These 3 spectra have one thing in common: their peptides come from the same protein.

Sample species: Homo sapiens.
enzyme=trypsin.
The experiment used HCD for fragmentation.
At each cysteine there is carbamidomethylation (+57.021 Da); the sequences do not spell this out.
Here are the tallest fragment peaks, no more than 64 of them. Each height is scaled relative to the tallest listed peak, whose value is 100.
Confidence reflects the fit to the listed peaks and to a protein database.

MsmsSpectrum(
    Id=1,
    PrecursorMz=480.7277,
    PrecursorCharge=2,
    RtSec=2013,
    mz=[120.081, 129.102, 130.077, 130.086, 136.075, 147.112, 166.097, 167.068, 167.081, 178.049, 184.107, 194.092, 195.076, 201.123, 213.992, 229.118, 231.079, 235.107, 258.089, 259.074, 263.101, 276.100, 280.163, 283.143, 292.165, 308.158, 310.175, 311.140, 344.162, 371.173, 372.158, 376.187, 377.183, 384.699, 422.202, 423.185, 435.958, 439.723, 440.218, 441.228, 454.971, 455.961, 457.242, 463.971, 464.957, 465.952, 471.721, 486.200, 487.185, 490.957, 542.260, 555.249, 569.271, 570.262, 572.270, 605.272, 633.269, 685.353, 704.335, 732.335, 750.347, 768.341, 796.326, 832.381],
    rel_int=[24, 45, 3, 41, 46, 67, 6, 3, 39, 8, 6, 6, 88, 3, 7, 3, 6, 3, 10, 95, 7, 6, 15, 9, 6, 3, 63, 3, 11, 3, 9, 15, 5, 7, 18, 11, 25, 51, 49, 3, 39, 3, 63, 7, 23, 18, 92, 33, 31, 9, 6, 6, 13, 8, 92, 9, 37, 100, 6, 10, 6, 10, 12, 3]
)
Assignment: QM(ox)IDFYK, firm
Interpreted peaks: imm F (120.081), y1-H2O (129.102), y1-NH3 (130.086), imm Y (136.075), y1 (147.112), int(ID-CO) (201.123), int(ID) (229.118), int(DF-CO) (235.107), b2-H2O (258.089), b2-NH3 (259.074), int(DF) (263.101), b2 (276.100), int(FY-CO) (283.143), y2-H2O (292.165), y2 (310.175), int(FY) (311.140), b3-H2O (371.173), b3-NH3 (372.158), int(IDF) (376.187), y3-NH3 (440.218), y3 (457.242), parent-H2O^2 (471.721), b4-H2O (486.200), b4-NH3 (487.185), y4 (572.270), b5-H2O (633.269), y5 (685.353), b6-CH4SO (750.347), b6-H2O (796.326), y6 (832.381)

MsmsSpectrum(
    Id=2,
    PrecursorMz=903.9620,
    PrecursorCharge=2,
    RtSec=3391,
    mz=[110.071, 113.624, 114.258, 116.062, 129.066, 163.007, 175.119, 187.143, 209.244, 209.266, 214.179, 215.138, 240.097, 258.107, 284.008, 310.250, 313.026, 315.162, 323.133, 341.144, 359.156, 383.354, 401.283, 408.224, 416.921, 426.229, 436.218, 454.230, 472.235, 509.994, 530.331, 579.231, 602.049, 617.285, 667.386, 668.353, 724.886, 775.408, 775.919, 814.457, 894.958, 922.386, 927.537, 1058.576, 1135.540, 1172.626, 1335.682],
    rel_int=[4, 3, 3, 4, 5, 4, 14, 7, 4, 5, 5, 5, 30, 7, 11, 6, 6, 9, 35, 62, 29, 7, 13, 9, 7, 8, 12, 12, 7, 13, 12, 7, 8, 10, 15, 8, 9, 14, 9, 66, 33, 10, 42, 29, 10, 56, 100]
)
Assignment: EQTIYNMIFHELIR, firm
Interpreted peaks: imm H (110.071), y1 (175.119), int(TI-CO) (187.143), int(TI) (215.138), b2-H2O (240.097), b2 (258.107), b3-H2O (341.144), b3 (359.156), y3 (401.283), b4-H2O (454.230), b4 (472.235), y4 (530.331), b5-H2O (617.285), y5 (667.386), y10^2 (668.353), y11^2 (724.886), y12^2 (775.408), y6 (814.457), parent-H2O^2 (894.958), y7 (927.537), y8 (1058.576), y9 (1172.626), y10 (1335.682)

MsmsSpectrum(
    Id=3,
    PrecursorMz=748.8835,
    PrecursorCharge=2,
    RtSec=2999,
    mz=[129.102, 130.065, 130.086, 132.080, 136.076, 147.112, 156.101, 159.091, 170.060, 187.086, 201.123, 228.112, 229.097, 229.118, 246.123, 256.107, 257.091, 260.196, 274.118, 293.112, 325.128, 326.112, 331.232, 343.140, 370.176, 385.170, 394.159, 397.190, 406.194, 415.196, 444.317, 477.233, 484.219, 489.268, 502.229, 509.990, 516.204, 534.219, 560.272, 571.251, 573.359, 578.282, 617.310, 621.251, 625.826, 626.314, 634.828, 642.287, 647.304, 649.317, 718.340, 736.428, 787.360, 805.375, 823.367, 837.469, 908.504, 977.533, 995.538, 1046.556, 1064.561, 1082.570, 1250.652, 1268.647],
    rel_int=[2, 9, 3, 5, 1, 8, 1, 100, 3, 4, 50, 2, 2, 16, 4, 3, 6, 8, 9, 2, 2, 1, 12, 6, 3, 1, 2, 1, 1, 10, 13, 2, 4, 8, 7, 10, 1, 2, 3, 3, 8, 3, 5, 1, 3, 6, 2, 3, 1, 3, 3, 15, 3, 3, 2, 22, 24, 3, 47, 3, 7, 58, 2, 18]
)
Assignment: DIWSSATYELALK, firm
Interpreted peaks: y1-H2O (129.102), y1-NH3 (130.086), imm Y (136.076), y1 (147.112), imm W (159.091), a2 (201.123), b2 (229.118), int(WS-CO) (246.123), int(WS-H2O) (256.107), y2 (260.196), int(WS) (274.118), int(YE) (293.112), y3 (331.232), int(TYE) (394.159), b3-H2O (397.190), int(YEL) (406.194), b3 (415.196), y4 (444.317), int(YELA) (477.233), b4-H2O (484.219), y9-H2O^2 (489.268), b4 (502.229), b5-H2O (571.251), y5 (573.359), y11-H2O^2 (625.826), y11-NH3^2 (626.314), y11^2 (634.828), b6-H2O (642.287), y6 (736.428), y7 (837.469), y8 (908.504), y9-H2O (977.533), y9 (995.538), y10-H2O (1064.561), y10 (1082.570), y11 (1268.647)

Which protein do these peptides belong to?
Axonemal dynein light chain domain-containing protein 1 (AXDND1, Q5T1B0).

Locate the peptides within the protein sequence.
EQTIYNMIFHELIR (258-271), QMIDFYK (301-307), DIWSSATYELALK (398-410).

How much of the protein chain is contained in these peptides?
Residues covered: 34; residues in the protein: 1012; coverage: 3%.